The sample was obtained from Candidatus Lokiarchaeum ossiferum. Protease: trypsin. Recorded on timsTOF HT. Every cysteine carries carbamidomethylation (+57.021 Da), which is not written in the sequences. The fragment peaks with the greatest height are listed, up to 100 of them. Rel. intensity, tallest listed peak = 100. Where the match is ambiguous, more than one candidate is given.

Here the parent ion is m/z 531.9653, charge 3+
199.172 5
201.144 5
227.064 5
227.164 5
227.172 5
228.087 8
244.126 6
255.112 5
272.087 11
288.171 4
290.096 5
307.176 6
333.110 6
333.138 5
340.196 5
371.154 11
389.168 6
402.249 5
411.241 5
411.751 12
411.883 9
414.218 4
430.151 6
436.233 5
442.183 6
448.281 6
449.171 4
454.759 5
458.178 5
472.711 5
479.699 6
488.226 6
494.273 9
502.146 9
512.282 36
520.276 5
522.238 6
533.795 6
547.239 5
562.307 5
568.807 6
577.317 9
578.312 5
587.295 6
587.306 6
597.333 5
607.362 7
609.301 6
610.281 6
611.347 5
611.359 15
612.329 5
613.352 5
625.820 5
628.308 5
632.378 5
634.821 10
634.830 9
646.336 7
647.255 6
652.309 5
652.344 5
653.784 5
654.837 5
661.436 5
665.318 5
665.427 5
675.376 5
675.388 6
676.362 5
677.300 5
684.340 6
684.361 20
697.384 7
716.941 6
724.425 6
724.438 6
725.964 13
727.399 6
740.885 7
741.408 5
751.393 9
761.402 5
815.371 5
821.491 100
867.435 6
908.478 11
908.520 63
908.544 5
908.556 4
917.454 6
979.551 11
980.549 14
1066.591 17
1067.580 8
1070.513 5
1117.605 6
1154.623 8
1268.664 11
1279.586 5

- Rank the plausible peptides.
  LLVDSSASPLVHLDK 99%

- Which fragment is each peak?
  512.282 [y4], 611.347 [y5], 724.438 [y6], 821.491 [y7], 411.241 [y7^2+], 908.520 [y8], 454.759 [y8^2+], 979.551 [y9], 1066.591 [y10], 533.795 [y10^2+], 577.317 [y11^2+], 1268.664 [y12], 634.830 [y12^2+], 684.361 [y13^2+], 227.172 [b2], 244.126 [y2-H2O], 494.273 [y4-H2O], 402.249 [y7-H2O^2+], 568.807 [y11-NH3^2+], 625.820 [y12-H2O^2+], 597.333 [b6-H2O], 272.087 [int(DSS-H2O)], 290.096 [int(DSS)], 333.138 [int(SSAS)], 389.168 [int(VDSS)], 980.549 [y9 isotope]

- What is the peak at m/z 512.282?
  That peak, m/z 512.282, is y4: the last 4 residues (HLDK), charge 1+.

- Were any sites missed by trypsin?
  No missed cleavages.

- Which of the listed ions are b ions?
  b2.

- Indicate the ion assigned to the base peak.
  m/z 821.491 = y7; the last 7 residues (PLVHLDK), charge 1+.